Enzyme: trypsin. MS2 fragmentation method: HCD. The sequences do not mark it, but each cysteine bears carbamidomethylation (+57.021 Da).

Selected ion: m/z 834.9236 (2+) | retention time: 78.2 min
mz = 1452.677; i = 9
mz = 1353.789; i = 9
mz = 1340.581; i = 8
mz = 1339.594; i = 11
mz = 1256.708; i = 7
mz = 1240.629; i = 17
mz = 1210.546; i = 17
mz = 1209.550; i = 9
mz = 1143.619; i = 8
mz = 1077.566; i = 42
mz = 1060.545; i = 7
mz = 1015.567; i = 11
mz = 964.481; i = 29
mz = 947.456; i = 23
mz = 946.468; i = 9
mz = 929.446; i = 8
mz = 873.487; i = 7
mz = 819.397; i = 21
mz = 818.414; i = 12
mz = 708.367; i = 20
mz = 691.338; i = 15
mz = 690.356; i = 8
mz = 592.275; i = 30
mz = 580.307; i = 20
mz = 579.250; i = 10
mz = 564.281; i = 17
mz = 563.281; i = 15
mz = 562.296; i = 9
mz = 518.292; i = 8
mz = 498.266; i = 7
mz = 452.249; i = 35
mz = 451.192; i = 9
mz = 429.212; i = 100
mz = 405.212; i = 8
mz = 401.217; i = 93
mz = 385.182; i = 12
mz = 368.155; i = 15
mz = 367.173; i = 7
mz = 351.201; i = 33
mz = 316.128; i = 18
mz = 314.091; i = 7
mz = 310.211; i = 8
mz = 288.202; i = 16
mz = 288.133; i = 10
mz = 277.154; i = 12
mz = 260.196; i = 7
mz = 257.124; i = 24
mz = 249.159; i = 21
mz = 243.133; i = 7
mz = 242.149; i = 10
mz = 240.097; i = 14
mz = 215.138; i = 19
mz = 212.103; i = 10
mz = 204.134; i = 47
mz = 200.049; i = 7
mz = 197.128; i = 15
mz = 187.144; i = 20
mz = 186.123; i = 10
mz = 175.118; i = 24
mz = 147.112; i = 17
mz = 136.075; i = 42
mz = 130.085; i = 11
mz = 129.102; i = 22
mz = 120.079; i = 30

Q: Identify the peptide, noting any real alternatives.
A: (pyro)-QGFLYLQQQQTFGK
Probability correct: 99%

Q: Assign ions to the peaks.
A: 147.112 is y1; 204.134 is y2; 351.201 is y3; 452.249 is y4; 580.307 is y5; 708.367 is y6; 964.481 is y8; 1077.566 is y9; 1240.629 is y10; 316.128 is b3; 429.212 is b4; 592.275 is b5; 129.102 is y1-18; 130.085 is y1-17; 186.123 is y2-18; 562.296 is y5-18; 563.281 is y5-17; 690.356 is y6-18; 691.338 is y6-17; 818.414 is y7-18; 819.397 is y7-17; 946.468 is y8-18; 947.456 is y8-17; 1060.545 is y9-17; 288.133 is a3; 401.217 is a4; 564.281 is a5; 242.149 is internal LQ; 249.159 is internal LY-28; 257.124 is internal QQ; 277.154 is internal LY; 385.182 is internal QQQ; 405.212 is internal YLQ; 498.266 is internal LQQQ; 518.292 is internal LYLQ; 120.079 is Imm-F; 136.075 is Imm-Y

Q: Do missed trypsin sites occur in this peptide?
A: Missed sites: 0.

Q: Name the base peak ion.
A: The peak at m/z 429.212 comes from b4, that is, the first 4 residues (QGFL), charge 1+.

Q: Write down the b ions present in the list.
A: b3, b4 and b5.